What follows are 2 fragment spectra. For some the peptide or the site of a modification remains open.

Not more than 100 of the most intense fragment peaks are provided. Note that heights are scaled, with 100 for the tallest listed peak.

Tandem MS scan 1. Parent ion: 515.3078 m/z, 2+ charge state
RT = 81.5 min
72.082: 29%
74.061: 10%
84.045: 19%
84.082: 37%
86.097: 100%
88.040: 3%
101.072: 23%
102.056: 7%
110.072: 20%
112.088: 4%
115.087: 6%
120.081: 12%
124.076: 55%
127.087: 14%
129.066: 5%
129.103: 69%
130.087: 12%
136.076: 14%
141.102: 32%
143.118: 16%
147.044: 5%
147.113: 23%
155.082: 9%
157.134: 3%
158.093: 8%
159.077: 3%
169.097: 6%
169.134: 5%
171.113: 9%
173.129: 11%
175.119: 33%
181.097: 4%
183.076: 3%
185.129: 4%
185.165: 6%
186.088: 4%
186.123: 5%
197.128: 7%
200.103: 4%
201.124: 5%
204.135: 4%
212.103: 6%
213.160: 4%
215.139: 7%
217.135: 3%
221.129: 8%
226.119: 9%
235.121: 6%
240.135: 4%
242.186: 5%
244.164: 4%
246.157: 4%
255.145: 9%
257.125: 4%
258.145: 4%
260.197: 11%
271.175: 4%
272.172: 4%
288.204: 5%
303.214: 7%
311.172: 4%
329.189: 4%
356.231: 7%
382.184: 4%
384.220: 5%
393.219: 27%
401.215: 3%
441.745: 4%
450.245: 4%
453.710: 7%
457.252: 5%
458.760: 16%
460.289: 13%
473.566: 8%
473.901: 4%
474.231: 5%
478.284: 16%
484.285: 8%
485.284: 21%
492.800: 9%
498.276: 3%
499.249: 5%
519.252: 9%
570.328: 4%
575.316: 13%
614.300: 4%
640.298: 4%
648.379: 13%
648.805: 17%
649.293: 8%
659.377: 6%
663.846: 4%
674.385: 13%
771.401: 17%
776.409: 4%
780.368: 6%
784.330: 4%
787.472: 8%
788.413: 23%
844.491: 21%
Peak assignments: y1 (175.119); y2 (288.204); y4 (460.289); y5 (575.316); y6 (674.385); y7 (787.472); y8 (844.491); b1 (186.123); b3 (356.231); b5 (570.328); y1-17 (158.093); y2-17 (271.175); b2-17 (226.119); imm V (72.082); imm T (74.061); imm K-17 (84.082); imm L/I (86.097); imm D (88.040); imm R-17 (112.088)
Best match: (cam)-KGLVDTALR (possible, 50%); else K(cam)GLVDTALR (possible, 40%)
Localization is not certain.

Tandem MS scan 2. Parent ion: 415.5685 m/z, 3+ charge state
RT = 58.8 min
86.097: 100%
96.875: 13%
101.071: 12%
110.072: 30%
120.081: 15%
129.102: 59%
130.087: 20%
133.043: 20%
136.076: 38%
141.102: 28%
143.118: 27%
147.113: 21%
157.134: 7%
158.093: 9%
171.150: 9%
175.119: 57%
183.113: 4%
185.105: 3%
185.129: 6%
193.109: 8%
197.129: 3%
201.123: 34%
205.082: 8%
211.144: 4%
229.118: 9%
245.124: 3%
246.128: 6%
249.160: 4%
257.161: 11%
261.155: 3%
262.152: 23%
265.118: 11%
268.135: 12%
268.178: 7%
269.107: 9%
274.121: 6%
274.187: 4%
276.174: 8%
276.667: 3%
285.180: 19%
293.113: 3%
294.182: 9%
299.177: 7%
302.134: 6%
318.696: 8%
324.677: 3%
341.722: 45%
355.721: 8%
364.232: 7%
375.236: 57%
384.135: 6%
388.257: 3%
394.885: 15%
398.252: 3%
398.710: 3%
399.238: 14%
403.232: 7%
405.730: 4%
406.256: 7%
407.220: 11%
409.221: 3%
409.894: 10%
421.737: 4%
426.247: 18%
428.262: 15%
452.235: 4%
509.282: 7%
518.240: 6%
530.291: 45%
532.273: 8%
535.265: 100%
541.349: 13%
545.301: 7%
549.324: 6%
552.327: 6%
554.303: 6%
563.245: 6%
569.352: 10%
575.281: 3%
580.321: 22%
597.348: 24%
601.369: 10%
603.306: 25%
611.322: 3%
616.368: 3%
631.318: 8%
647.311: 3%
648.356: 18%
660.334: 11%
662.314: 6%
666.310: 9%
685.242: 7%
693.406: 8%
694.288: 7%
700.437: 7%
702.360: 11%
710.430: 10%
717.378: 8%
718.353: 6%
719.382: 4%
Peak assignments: y1 (175.119); y2 (262.152); y3 (375.236); y4 (535.265); y4^2 (268.135); y5 (648.356); y5^2 (324.677); y6 (719.382); y8^2 (452.235); y9^2 (530.291); b5 (597.348); b5^2 (299.177); b6 (710.430); b6^2 (355.721); y1-17 (158.093); y2-17 (245.124); y4-17 (518.240); y5-17 (631.318); y6-17 (702.360); b4-17 (509.282); b5-17 (580.321); b6-17 (693.406); a5 (569.352); parent-17^3 (409.894); int AL-28 (157.134); int LS-18 (183.113); int AL (185.129); int LS (201.123); int LC(cam)-28 (246.128); int LC(cam) (274.121); imm L/I (86.097); imm C(cam) (133.043)
Best match: (cam)-KRPSALC(cam)LSR (possible, 45%); else K(cam)RPSALC(cam)LSR (unlikely, 20%)
Localization is not certain.

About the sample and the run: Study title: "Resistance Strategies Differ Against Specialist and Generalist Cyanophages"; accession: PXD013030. Sample conditions: organism: Synechococcus; treatment: cyanophage infection. Protease used: trypsin. Tandem mass spectra were obtained on Q Exactive by means of HCD fragmentation.